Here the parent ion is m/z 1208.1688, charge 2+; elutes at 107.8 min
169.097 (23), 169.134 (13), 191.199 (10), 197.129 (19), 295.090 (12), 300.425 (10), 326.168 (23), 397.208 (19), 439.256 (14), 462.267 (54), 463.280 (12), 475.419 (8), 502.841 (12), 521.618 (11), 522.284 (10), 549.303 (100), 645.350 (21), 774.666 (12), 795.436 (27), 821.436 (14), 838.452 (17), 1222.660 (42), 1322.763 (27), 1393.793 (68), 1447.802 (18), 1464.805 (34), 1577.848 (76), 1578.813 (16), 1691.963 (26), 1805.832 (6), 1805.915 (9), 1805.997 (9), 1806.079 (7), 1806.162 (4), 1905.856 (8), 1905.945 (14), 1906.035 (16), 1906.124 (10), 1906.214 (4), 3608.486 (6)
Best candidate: APVELTNLNAAVTNLVFVSPFAK
P(correct): 90%
Alternatives: -
Mods: none
Share of listed intensity explained: 54%
Observed mass: 2414.323 Da
Annotated peaks:
462.267,y4
549.303,y5
795.436,y7
1222.660,y11
1577.848,y15
1906.035,y18
169.097,b2
397.208,b4
838.452,b8
821.436,b8-NH3
169.134,internal-PV-CO
197.129,internal-PV
326.168,internal-PVE
439.256,internal-PVEL

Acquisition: Source organism: Sordaria macrospora. Conditions of this sample: strain: R19027 (wild type); genotype: wild type; genome: PRJNA391581; material: mycelium; time: 7 days; medium: BMM liquid medium; method: trypsin digestion, pH 8. Protease: trypsin.